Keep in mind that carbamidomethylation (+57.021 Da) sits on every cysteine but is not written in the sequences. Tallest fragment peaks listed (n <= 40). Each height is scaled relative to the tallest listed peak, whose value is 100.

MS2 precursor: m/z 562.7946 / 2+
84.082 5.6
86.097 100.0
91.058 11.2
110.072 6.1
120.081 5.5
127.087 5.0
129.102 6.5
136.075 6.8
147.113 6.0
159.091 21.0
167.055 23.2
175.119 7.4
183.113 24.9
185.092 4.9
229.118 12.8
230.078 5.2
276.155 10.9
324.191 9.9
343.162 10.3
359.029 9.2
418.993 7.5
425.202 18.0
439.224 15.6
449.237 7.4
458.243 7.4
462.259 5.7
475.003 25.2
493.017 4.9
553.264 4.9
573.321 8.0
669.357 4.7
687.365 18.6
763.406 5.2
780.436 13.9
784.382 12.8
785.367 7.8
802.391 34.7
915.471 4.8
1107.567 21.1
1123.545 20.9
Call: ASWGLK(carb)YTR, 0.35
Assigned peaks: 86.097 is imm. L/I, 159.091 is imm. W, 439.224 is y3, 780.436 is y6, 175.119 is y1, 136.075 is imm. Y, 763.406 is y6-NH3

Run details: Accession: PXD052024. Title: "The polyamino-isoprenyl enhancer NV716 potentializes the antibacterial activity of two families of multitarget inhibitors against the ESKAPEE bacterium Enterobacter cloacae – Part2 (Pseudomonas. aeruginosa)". In terms of species, the sample is from Pseudomonas aeruginosa BWHPSA046. Experimental condition: strain: PAO1; material: total cell lysate; extract: streptavidin enrichment of desthiobiotin-clicked proteins. Proteins were digested with trypsin. Spectra from Q Exactive Plus. Peaks come from MaxQuant's processed lists, in which most multiply charged fragments are given as 1+.